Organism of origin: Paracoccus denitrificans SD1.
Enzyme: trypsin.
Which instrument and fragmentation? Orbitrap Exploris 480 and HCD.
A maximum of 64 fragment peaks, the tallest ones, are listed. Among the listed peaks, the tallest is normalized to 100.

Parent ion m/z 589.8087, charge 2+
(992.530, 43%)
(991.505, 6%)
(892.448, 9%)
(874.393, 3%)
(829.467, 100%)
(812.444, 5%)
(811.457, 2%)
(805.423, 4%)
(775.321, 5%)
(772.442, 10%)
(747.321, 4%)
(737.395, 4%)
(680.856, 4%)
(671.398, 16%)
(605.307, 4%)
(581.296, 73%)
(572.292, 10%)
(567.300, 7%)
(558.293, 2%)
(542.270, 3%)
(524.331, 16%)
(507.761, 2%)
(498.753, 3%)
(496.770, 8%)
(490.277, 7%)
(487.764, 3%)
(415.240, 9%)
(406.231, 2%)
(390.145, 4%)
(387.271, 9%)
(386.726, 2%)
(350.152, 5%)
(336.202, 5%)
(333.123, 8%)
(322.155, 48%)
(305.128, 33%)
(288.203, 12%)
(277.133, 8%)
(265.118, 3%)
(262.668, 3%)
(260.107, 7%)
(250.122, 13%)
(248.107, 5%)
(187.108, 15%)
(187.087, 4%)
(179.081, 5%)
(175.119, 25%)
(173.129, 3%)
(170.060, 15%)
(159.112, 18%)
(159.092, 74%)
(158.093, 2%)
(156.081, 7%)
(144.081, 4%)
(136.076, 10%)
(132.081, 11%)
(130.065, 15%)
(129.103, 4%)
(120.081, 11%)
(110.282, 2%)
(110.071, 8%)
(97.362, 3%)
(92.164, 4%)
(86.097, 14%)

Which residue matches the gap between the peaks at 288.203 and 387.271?
The separation is 99.068, consistent with valine (V) at residue mass 99.068.

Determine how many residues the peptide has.
Peptide length = 9 residues.

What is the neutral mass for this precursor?
1177.603 Da, the result of (m/z minus 1.00728) times 2.

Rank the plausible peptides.
WYGTFHVLR
Chance of being right: 99%

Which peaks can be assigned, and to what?
86.10 [L/I immonium], 110.07 [H immonium], 120.08 [F immonium], 136.08 [Y immonium], 158.09 [y1-NH3], 159.09 [W immonium], 175.12 [y1], 262.67 [y4++], 288.20 [y2], 322.16 [a2], 336.20 [y5++], 350.15 [b2], 386.73 [y6++], 387.27 [y3], 406.23 [y7-H2O++], 415.24 [y7++], 487.76 [y8-H2O++], 496.77 [y8++], 524.33 [y4], 581.30 [precursor-NH3++], 671.40 [y5], 772.44 [y6], 811.46 [y7-H2O], 812.44 [y7-NH3], 829.47 [y7], 992.53 [y8]
Looks chimeric with: SVVSSLDFPAR/2 at m/z 589.31, with 187.11 [b2], 490.28 [y4], 605.31 [y5], 805.42 [y7], 892.45 [y8]